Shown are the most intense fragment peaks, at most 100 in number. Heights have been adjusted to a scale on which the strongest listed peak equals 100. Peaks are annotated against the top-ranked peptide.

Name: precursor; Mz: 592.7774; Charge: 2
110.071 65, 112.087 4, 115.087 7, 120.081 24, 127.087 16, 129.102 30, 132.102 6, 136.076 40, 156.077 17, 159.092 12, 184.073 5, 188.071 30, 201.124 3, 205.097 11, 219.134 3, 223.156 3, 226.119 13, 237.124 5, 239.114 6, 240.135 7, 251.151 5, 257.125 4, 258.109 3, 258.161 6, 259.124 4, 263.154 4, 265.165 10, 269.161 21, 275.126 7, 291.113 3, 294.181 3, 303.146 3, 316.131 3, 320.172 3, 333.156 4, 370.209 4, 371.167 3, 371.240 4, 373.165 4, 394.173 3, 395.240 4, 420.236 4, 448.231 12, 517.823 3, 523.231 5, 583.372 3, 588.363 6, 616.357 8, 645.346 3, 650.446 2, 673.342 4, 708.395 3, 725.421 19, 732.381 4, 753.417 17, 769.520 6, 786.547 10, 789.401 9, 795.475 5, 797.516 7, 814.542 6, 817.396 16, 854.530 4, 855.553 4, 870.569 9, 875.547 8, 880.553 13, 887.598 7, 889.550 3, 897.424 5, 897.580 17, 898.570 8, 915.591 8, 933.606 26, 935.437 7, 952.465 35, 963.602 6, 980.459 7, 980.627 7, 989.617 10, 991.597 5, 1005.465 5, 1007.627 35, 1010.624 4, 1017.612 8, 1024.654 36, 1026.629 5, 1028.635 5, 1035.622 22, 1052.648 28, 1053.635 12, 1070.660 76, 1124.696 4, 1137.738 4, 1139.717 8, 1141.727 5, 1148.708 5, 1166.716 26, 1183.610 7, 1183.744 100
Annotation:
  112.087 Imm-R-NH3
  136.076 Imm-Y
  159.092 Imm-W
  205.097 y(1)
  303.146 b(2)-NH3
  320.172 b(2)
  420.236 a(3)
  448.231 b(3)
  645.346 a(5)
  673.342 b(5)
  789.401 a(7)
  817.396 b(7)
  952.465 a(8)
  980.459 b(8)
ID: RYQPQSGYW
Conf.: 90%
Modifications: none
Theoretical neutral mass: 1183.5411 Da
Precursor error: -0.7 ppm
Intensity explained: 14%
Backbone bonds with an ion: 5 of 8
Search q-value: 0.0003
Source protein: Tripartite motif-containing protein 6 (TRIM6, Q9C030)
Protein positions: 394-402
Residues the ladder does not order: R1-Y2, P4-Q5, S6-G7
Probably mixed in: RRLKLFTHL (2+, m/z 592.37): y(1) 132.102, y(2) 269.161, y(3) 370.209, b(6) 814.542, b(7) 915.591, b(8) 1052.648

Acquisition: The sample comes from Homo sapiens. Sample details: material: lung tumor tissue; clinical group: non-small cell lung carcinoma; extract: MHC class I immunoprecipitation (W6/32), eluted peptides. The experiment did not involve protease digestion of the sample. Instrument used: orbitrap.